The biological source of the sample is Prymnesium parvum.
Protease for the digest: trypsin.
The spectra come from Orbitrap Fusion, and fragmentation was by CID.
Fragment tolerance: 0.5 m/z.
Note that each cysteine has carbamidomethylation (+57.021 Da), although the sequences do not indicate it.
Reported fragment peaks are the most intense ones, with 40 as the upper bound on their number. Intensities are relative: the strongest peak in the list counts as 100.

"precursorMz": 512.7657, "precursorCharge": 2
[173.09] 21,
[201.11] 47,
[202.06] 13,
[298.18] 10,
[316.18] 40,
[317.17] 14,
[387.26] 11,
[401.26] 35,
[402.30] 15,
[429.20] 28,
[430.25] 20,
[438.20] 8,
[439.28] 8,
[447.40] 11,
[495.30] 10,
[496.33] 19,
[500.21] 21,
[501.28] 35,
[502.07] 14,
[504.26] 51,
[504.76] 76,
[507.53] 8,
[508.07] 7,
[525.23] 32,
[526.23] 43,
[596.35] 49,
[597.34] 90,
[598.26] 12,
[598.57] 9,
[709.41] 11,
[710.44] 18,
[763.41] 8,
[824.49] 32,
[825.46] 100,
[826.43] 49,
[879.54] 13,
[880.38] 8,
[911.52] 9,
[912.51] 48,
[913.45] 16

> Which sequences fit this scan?
ISDIASYQK
Confidence in the match: 99%

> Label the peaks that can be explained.
a2 173.09
b2 201.11
b3-H2O 298.18
b3 316.18
b4 429.20
y3 438.20
y8-H2O 2+ 447.40
b5 500.21
y4 525.23
y5 596.35
y6 709.41
y7 824.49
y8 911.52

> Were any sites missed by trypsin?
There are none.

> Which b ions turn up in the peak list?
b2, b3, b4 and b5.